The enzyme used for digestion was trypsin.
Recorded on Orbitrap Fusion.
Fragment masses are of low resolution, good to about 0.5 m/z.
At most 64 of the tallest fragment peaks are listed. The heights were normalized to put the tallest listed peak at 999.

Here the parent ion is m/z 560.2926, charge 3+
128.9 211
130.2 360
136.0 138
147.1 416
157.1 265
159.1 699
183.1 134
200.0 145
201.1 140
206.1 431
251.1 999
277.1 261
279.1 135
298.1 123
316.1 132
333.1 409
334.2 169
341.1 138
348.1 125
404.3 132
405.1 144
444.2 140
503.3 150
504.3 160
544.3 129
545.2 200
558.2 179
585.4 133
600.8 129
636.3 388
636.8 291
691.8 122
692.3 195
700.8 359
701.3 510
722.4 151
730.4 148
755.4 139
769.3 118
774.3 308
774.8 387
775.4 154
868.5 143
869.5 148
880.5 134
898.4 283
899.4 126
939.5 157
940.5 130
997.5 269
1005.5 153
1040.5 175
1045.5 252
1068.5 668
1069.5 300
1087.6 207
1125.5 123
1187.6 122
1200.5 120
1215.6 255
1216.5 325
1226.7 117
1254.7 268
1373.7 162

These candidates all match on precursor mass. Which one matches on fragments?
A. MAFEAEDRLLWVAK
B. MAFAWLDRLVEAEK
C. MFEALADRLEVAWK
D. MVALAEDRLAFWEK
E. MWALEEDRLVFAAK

Answer: C
Matched b and y ions per candidate: 6 for A, 2 for B, 12 for C, 5 for D and 2 for E.

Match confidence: almost certain
Peaks accounted for: 147.1 [y1], 159.1 [Imm-W], 251.1 [a2], 279.1 [b2], 316.1 [y2-NH3], 333.1 [y2], 404.3 [y3], 503.3 [y4], 544.3 [y9++], 600.8 [y10++], 636.3 [y11++], 701.3 [y12++], 774.8 [y13++], 1087.6 [y9], 1200.5 [y10]